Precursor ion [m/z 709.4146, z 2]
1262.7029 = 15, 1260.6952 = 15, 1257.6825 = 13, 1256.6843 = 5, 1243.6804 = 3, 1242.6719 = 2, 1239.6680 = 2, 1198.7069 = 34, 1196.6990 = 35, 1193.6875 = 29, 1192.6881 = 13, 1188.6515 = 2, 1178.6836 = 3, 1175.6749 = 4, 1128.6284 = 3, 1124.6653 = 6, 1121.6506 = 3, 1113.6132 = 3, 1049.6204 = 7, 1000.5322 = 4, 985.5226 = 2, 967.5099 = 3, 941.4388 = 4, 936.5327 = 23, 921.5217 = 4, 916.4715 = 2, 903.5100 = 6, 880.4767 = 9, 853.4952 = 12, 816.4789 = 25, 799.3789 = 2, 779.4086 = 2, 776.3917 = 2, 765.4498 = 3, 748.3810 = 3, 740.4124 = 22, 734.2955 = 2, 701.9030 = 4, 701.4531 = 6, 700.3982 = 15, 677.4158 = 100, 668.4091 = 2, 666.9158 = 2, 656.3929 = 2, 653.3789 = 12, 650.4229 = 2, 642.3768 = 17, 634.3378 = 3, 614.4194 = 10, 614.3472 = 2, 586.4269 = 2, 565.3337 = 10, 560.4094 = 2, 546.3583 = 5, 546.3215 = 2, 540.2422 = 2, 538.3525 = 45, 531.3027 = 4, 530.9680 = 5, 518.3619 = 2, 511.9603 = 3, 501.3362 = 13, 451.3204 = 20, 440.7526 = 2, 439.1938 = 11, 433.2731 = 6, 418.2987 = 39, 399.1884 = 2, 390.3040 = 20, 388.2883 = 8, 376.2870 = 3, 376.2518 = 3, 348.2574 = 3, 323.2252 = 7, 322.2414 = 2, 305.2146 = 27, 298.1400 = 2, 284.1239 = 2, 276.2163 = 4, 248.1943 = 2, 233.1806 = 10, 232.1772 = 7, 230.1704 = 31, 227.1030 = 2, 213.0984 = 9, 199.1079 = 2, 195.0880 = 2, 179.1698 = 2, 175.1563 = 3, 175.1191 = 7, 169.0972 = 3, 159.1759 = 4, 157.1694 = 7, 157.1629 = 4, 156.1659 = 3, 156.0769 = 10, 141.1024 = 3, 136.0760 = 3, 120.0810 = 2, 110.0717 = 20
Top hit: (tmtpro)-LM(ox)LSDSK(tmtpro)
Estimated probability: 99%
Precursor error: +0.2 ppm
Matched intensity: 46%
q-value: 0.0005
Precursor neutral mass: 1416.815 Da
Order taken from the database: none
Fragment matches:
y1 451.3204
y2 538.3525
y3 653.3789
y4 740.4124
y5 853.4952
y6 1000.5322
b1 418.2987
b2 565.3337
b4 765.4498
b5 880.4767
b6 967.5099
y6-CH4SO 936.5327
b2-CH4SO 501.3362
b3-CH4SO 614.4194
b4-CH4SO 701.4531
b5-CH4SO 816.4789
b6-CH4SO 903.5100
a1 390.3040
a3 650.4229
parent-CH4SO 2+ 677.4158
intact tag 305.2146

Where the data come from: The sample: organism: Homo sapiens; influenza A virus; strain: A549; material: cells; fraction: F14. Digestion enzyme: trypsin. Fragmentation | HCD.